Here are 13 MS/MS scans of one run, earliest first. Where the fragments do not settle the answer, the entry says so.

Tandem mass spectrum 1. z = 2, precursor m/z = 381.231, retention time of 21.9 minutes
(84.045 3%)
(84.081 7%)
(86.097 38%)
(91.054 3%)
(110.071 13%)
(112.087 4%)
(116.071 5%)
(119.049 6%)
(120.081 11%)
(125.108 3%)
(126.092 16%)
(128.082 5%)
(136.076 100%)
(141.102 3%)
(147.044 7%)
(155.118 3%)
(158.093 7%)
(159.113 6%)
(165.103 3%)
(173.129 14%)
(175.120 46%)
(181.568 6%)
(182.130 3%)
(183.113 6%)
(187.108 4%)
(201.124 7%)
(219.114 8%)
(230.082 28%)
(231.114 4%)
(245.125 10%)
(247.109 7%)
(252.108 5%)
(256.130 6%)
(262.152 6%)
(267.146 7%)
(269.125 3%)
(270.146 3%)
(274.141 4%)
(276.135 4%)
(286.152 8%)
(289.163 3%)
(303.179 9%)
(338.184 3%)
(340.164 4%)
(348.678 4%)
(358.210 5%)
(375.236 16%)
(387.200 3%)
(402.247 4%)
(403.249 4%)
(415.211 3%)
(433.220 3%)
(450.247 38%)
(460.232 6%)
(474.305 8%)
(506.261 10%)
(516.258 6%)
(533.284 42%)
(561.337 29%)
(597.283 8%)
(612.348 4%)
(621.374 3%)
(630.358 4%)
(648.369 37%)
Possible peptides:
- LSSVISR, very strong, 98%
Measured neutral mass: 760.447 Da
Peak identities: 86.10 = imm(L/I) | 112.09 = imm(R-17) | 158.09 = y1-17 | 173.13 = a2 | 175.12 = y1 | 183.11 = b2-18 | 201.12 = b2 | 245.13 = y2-17 | 256.13 = int SSV-18 | 262.15 = y2 | 270.15 = b3-18 | 274.14 = int SSV | 358.21 = y3-17 | 375.24 = y3 | 474.31 = y4 | 561.34 = y5 | 630.36 = y6-18 | 648.37 = y6

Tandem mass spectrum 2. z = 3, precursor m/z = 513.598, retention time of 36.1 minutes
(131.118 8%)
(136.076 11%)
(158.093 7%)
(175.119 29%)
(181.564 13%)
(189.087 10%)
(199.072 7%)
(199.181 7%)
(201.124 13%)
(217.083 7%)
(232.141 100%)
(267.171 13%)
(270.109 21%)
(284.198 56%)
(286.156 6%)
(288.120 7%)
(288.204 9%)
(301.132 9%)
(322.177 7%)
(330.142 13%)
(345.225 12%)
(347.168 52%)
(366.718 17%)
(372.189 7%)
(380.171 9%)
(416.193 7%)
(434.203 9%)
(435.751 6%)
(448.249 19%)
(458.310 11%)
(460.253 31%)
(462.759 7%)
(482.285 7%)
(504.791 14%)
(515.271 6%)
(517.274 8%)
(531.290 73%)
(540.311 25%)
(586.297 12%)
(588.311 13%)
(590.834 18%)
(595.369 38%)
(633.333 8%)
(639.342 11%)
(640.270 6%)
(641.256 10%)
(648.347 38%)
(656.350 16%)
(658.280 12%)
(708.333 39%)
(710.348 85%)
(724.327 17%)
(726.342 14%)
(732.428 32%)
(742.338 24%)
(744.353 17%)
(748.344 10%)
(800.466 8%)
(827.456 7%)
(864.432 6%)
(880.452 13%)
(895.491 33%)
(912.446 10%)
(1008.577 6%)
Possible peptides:
- QADHLIIC[+57.0215]AGDK[+42.0106]R, moderate, 70%
Measured neutral mass: 1537.772 Da
Peak identities: 158.09 = y1-17 | 175.12 = y1 | 345.23 = y2 | 460.25 = y3 | 517.27 = y4 | 588.31 = y5 | 748.34 = y6

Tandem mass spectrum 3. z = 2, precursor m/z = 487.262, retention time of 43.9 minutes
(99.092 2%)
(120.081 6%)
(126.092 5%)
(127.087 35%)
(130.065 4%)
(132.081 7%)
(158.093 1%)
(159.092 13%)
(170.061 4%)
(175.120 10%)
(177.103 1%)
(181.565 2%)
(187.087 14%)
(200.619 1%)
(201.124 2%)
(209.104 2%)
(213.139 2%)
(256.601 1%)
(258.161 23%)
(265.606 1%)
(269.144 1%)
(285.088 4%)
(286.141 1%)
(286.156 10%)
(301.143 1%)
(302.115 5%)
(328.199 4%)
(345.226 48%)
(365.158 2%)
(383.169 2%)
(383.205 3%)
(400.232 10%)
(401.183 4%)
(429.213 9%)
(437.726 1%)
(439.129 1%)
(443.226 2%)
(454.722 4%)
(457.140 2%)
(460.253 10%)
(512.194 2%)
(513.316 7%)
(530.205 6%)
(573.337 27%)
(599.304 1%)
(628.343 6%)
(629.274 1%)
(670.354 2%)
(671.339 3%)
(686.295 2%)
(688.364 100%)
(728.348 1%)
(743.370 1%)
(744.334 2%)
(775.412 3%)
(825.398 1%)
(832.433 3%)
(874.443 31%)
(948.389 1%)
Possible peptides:
- VWDLDK[+42.0106]R, very strong, 98%
Measured neutral mass: 972.509 Da
Peak identities: 126.09 = imm(K(ac)-17) | 158.09 = y1-17 | 159.09 = imm(W) | 175.12 = y1 | 258.16 = a2 | 286.14 = int DK[+42.0106] | 286.16 = b2 | 302.12 = int WD | 328.20 = y2-17 | 345.23 = y2 | 383.17 = b3-18 | 401.18 = b3 | 429.21 = y6-17^2 | 437.73 = y6^2 | 443.23 = y3-17 | 460.25 = y3 | 573.34 = y4 | 670.35 = y5-18 | 671.34 = y5-17 | 688.36 = y5 | 874.44 = y6

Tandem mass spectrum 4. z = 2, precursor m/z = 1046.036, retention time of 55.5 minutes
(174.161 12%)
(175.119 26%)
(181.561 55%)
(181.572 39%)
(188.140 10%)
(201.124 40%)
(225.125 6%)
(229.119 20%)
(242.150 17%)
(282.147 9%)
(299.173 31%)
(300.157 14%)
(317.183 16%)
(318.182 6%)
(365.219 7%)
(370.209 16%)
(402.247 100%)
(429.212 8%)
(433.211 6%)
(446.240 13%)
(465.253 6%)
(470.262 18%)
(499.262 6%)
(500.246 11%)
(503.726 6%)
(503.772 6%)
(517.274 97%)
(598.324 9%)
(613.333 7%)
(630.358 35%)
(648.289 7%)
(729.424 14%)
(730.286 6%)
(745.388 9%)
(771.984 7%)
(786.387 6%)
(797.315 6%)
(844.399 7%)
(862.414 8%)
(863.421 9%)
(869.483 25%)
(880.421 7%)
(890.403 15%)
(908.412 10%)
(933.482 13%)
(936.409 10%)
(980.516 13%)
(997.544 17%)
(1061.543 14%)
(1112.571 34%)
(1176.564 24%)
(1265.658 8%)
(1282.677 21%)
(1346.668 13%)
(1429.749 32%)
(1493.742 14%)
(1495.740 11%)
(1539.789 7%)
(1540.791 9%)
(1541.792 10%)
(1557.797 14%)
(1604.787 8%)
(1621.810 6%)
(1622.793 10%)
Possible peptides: unidentified
Measured neutral mass: 2090.057 Da

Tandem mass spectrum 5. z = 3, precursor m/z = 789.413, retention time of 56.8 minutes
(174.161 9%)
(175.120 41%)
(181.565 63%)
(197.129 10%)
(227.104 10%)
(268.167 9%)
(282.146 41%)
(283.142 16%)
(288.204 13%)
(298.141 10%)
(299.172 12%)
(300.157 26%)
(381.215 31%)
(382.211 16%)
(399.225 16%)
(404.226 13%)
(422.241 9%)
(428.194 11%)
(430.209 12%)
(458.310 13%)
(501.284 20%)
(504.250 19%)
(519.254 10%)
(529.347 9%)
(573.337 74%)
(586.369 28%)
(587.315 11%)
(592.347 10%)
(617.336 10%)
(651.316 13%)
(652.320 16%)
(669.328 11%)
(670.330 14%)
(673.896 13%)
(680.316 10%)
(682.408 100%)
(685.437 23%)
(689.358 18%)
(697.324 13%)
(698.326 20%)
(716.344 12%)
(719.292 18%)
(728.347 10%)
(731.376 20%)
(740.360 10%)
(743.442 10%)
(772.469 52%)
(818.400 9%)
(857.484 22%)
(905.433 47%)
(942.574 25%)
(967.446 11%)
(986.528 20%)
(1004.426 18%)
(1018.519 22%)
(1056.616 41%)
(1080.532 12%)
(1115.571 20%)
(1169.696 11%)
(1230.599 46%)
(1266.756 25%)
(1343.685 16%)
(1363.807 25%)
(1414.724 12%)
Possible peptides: no reliable match
Measured neutral mass: 2365.217 Da

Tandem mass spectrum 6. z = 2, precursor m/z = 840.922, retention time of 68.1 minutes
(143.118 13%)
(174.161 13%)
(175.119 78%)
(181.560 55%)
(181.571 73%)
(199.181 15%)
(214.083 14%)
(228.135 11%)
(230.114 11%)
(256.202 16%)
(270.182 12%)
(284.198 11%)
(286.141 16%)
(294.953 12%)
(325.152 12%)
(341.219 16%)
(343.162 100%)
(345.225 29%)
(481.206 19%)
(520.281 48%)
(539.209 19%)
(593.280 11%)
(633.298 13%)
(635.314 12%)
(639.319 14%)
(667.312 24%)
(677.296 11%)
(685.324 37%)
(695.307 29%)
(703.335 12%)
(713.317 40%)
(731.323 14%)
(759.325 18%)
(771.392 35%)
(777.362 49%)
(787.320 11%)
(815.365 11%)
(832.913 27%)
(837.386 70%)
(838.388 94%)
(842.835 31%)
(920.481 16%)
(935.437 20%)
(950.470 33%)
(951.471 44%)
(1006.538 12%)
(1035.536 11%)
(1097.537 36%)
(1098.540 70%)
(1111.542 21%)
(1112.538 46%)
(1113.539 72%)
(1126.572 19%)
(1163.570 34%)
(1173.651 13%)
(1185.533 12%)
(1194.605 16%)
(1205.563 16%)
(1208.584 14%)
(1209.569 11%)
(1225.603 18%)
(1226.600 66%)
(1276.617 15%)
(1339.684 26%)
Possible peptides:
- GDK[+42.0106]LQFIGFTQNDR, very strong, 98%
Measured neutral mass: 1679.829 Da
Peak identities: 143.12 = imm(K(ac)) | 175.12 = y1 | 325.15 = b3-18 | 343.16 = b3 | 633.30 = y5 | 837.39 = y7 | 950.47 = y8 | 1097.54 = y9 | 1225.60 = y10

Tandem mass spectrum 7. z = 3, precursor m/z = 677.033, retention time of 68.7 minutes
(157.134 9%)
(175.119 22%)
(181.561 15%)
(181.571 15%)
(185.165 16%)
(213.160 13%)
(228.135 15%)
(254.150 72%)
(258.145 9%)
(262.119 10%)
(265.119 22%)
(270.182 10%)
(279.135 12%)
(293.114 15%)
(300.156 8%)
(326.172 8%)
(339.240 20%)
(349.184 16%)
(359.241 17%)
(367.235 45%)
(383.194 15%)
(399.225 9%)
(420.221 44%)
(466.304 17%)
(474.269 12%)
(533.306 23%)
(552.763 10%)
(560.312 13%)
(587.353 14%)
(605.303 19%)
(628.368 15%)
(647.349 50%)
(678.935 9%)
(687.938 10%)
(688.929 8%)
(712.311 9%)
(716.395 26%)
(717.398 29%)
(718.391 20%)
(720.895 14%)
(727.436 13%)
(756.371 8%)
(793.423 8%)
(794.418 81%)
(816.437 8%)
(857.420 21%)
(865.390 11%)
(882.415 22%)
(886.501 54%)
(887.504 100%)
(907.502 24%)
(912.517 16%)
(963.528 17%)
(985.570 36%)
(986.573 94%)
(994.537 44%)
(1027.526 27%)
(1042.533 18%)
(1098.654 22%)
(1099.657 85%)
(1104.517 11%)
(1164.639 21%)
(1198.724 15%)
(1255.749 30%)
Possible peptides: no confident match
Measured neutral mass: 2028.077 Da

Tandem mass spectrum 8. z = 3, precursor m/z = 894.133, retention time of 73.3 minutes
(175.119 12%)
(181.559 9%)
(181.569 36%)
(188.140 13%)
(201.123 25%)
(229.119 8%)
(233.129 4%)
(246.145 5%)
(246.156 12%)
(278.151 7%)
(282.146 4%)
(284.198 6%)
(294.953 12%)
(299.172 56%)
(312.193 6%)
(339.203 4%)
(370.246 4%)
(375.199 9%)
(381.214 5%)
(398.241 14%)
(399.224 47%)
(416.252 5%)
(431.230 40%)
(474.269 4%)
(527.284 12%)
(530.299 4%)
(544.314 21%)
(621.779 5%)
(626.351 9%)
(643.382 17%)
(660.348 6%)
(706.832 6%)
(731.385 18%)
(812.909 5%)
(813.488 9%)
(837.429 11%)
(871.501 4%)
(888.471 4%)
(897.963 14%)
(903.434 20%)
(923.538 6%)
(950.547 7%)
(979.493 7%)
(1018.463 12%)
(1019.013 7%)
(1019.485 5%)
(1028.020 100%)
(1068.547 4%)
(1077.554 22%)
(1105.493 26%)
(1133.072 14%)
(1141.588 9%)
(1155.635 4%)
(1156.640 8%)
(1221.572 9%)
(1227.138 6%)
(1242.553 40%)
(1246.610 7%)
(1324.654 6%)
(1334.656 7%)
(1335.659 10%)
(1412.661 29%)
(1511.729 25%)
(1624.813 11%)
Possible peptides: no confident match
Measured neutral mass: 2679.377 Da

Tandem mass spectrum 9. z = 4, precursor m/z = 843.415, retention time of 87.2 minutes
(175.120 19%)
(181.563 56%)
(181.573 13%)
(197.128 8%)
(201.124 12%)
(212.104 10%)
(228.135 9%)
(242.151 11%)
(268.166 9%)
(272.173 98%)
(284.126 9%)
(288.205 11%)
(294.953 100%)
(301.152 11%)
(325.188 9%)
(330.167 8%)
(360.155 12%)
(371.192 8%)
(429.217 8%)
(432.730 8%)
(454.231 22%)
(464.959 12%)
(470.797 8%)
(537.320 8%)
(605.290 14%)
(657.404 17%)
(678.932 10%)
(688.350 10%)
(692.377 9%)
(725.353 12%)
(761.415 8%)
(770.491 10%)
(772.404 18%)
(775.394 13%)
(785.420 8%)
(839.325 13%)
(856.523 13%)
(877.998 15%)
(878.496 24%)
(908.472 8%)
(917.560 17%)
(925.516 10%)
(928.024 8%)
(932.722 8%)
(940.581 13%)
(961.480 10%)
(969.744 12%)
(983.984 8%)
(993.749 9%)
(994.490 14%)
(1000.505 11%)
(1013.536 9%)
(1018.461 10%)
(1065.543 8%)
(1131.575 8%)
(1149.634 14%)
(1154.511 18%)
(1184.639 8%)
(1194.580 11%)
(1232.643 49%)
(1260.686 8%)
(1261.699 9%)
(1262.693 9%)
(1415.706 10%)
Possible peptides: unknown
Measured neutral mass: 3369.631 Da

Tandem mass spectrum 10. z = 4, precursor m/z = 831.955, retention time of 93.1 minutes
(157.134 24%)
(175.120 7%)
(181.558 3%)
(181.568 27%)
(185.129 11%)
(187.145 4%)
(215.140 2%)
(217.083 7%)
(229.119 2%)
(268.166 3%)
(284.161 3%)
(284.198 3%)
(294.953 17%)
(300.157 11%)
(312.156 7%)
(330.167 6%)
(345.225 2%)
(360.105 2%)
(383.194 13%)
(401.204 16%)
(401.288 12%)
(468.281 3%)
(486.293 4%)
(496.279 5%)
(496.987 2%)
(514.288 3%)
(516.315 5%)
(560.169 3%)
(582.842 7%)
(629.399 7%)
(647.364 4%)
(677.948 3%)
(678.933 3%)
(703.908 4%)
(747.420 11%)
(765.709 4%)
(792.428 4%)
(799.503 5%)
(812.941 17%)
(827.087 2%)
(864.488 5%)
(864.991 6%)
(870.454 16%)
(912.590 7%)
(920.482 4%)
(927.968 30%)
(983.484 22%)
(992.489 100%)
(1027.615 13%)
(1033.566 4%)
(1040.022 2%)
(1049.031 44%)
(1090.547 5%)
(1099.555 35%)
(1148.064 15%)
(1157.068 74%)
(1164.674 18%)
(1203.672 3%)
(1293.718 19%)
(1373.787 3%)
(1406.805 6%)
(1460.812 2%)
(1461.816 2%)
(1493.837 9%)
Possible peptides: unidentified
Measured neutral mass: 3323.791 Da

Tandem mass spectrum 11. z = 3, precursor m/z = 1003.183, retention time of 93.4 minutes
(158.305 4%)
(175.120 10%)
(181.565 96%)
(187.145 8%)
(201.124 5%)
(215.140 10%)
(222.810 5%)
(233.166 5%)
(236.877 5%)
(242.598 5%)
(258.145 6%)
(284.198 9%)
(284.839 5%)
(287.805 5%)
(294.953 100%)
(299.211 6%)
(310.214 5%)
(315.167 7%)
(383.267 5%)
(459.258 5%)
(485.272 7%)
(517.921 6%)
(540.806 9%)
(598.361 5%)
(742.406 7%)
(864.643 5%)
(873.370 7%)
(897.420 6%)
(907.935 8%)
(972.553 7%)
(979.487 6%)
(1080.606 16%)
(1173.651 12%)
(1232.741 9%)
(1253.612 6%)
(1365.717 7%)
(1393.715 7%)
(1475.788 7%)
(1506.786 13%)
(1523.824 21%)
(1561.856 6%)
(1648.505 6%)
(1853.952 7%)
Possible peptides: unidentified
Measured neutral mass: 3006.527 Da

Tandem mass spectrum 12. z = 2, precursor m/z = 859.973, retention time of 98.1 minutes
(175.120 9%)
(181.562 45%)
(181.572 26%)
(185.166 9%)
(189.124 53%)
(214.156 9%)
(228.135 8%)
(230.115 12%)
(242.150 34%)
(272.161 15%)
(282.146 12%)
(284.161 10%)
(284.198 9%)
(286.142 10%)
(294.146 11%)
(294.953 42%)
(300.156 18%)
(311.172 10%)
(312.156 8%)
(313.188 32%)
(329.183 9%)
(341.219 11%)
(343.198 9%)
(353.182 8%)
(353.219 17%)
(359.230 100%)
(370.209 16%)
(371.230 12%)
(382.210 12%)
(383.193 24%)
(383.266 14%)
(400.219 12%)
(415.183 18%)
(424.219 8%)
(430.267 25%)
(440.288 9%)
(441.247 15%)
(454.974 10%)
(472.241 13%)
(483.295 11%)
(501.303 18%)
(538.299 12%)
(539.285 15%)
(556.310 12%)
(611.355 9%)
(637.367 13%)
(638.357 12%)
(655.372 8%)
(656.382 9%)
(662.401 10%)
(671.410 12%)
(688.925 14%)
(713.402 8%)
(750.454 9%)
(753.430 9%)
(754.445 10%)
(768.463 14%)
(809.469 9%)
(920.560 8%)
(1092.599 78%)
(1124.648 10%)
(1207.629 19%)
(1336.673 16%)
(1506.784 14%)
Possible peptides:
- LVK[+42.0106]EDPWFNLFIR, strong, 90%
Measured neutral mass: 1717.931 Da
Peak identities: 175.12 = y1 | 185.17 = a2 | 383.27 = b3 | 662.40 = y5 | 809.47 = y6 | 1092.60 = y8 | 1207.63 = y9 | 1336.67 = y10 | 1506.78 = y11

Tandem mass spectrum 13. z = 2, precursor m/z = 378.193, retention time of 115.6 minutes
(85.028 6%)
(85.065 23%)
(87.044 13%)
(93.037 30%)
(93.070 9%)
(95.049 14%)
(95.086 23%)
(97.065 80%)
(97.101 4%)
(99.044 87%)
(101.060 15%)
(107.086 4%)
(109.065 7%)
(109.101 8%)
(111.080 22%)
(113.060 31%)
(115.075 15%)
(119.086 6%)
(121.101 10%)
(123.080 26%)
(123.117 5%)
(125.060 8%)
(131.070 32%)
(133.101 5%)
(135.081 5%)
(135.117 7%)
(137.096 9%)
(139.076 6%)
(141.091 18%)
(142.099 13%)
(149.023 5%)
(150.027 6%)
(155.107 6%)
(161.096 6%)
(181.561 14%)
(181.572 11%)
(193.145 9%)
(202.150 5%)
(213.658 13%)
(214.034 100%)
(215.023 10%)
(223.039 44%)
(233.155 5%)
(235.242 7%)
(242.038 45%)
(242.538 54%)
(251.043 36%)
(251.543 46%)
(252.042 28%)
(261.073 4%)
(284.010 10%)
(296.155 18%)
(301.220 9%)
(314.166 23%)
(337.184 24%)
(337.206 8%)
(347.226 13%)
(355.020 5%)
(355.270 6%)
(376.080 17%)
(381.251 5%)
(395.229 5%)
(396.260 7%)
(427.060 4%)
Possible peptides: none found
Measured neutral mass: 754.371 Da

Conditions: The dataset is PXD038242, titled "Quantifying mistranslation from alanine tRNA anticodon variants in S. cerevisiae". Species: Saccharomyces cerevisiae. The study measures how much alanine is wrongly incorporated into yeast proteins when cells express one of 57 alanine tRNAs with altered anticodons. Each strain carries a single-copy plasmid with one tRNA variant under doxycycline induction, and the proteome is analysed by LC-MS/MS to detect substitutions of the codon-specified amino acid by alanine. Bead-beating lysis, reduction/alkylation, LysC digestion (or Sulfo-NHS acetylation plus trypsin for Lys variants), C18 stage-tip desalting; C18 nanoLC 95-min gradient, Orbitrap Eclipse data-dependent HCD MS/MS. Experimental condition: material: cells; medium: medium lacking leucine and uracil. The proteins were cleaved with trypsin. Mass spectrometer: Orbitrap Eclipse. Fragmentation method: HCD.